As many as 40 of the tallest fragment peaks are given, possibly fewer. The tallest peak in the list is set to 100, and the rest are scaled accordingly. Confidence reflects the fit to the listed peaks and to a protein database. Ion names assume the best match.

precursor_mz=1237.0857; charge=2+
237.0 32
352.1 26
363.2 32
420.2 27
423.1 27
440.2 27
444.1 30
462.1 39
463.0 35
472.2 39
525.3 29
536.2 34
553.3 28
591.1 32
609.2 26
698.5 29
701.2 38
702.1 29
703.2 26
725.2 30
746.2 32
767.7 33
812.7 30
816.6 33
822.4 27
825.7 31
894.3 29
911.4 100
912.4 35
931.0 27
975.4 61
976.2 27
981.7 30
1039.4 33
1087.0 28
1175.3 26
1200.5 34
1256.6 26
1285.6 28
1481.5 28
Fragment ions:
- y_8, 975.4
- b_4-H2O, 462.1
- y_4, 536.2
- a_2, 237.0
- b_12-NH3, 1481.5
- y_3, 423.1
- b_5-H2O, 609.2
- b_10, 1256.6
- b_3, 352.1
Call: TYSQFWQISDEIPLNDLM[+15.9949]EK, probability 0.90
Theoretical neutral mass: 2472.1519 Da; Precursor mass error: +2.0 ppm; Intensity explained: 23%; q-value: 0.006; From protein: Haloacid dehalogenase-like hydrolase (Tery_2614, Q111L5); Residues: 33-52; Protein's organism: Trichodesmium erythraeum; Precursor neutral mass: 2472.157 Da

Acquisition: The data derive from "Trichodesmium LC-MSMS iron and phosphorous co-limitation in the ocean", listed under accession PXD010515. The biological source of the sample is Trichodesmium erythraeum IMS101. Conditions of this sample: strain: IMS101. The proteins had been digested by trypsin. Measured on Orbitrap Fusion. Fragment masses are of low resolution, good to about 0.5 m/z.